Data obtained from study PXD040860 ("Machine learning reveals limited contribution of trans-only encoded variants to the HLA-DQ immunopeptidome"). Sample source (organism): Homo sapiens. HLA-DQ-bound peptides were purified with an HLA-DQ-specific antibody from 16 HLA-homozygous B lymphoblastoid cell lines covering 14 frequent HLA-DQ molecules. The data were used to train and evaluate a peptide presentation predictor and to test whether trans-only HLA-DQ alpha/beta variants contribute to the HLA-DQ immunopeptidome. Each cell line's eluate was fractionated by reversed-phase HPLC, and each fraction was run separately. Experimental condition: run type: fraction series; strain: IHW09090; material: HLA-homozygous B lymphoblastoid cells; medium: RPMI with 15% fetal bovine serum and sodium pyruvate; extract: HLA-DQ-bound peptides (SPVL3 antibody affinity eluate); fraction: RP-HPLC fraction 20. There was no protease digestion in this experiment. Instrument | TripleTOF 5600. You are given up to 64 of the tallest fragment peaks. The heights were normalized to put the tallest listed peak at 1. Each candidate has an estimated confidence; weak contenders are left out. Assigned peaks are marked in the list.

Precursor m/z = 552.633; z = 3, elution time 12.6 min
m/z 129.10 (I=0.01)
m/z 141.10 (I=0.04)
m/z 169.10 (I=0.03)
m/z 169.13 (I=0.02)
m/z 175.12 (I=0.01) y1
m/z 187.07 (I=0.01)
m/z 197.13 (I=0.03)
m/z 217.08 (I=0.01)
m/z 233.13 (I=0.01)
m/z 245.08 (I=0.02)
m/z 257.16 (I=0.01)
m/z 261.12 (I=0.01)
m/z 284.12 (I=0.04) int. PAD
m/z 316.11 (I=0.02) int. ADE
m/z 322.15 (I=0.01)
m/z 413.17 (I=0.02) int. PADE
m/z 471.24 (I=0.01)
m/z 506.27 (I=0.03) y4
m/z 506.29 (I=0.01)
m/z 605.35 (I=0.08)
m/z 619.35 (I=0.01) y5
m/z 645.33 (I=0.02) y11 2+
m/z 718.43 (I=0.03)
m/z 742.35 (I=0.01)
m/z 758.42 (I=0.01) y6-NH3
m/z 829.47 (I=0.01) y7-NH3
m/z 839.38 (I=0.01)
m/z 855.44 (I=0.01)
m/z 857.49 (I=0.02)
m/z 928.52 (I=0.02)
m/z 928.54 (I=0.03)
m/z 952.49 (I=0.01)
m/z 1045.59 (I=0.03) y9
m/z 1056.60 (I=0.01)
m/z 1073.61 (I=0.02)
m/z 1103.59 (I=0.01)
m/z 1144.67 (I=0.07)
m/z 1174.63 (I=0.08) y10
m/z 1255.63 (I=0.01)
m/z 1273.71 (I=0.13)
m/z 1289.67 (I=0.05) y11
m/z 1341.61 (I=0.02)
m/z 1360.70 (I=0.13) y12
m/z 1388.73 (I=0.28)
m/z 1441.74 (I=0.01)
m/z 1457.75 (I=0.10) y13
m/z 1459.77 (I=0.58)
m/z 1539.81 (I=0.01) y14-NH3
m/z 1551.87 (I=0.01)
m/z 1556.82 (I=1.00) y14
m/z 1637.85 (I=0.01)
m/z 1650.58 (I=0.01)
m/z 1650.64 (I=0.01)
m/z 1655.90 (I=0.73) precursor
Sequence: VVPADEAQARIPYAR
Posterior probability: 0.55
Not ruled out: VPADEAQARIPYARV (prob. 0.35)
Another sequence also explains some of the peaks.
Neutral mass: 1654.877 Da